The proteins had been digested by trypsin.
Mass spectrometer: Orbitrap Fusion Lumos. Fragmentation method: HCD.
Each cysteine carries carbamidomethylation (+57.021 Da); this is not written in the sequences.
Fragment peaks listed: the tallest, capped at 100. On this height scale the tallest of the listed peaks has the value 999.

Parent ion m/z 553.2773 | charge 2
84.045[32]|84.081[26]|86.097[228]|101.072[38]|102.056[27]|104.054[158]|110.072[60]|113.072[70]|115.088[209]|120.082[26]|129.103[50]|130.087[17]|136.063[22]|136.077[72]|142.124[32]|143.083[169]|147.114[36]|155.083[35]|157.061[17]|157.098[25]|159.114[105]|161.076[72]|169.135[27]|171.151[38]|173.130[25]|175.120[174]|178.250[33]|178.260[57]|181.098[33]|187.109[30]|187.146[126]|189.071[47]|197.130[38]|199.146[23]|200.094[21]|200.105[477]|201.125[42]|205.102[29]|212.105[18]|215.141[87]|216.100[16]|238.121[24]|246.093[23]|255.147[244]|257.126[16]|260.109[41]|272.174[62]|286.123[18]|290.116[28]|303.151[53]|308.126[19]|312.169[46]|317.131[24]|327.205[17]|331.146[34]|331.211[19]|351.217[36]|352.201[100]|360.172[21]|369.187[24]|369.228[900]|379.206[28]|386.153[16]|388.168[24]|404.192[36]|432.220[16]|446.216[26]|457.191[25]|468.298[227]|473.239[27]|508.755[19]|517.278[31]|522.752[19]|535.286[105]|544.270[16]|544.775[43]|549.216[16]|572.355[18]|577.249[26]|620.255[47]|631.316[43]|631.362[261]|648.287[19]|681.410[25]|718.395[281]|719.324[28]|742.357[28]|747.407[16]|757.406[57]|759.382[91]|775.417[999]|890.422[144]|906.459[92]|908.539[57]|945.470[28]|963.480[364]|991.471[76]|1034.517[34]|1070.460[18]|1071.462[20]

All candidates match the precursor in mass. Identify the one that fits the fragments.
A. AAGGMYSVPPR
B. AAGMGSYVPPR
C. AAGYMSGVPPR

(B)

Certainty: confident, 99%
Explained peaks:
m/z 175.120: y_1
m/z 272.174: y_2
m/z 369.228: y_3
m/z 468.298: y_4
m/z 631.362: y_5
m/z 718.395: y_6
m/z 775.417: y_7
m/z 906.459: y_8
m/z 963.480: y_9
m/z 1034.517: y_10
m/z 143.083: b_2
m/z 200.105: b_3
m/z 331.146: b_4
m/z 388.168: b_5
m/z 255.147: y_2-17
m/z 351.217: y_3-18
m/z 352.201: y_3-17
m/z 757.406: y_7-18
m/z 379.206: y_7-18(2+)
m/z 945.470: y_9-18
m/z 473.239: y_9-18(2+)
m/z 508.755: y_10-18(2+)
m/z 457.191: b_6-18
m/z 620.255: b_7-18
m/z 719.324: b_8-18
m/z 115.088: a_2
m/z 303.151: a_4
m/z 360.172: a_5
m/z 161.076: internal GM-28
m/z 169.135: internal VP-28
m/z 189.071: internal GM
m/z 197.130: internal VP
m/z 246.093: internal GMG
m/z 260.109: internal AGM
m/z 290.116: internal GSY-18
m/z 308.126: internal GSY
m/z 317.131: internal AGMG
m/z 104.054: imm(M)
m/z 136.077: imm(Y)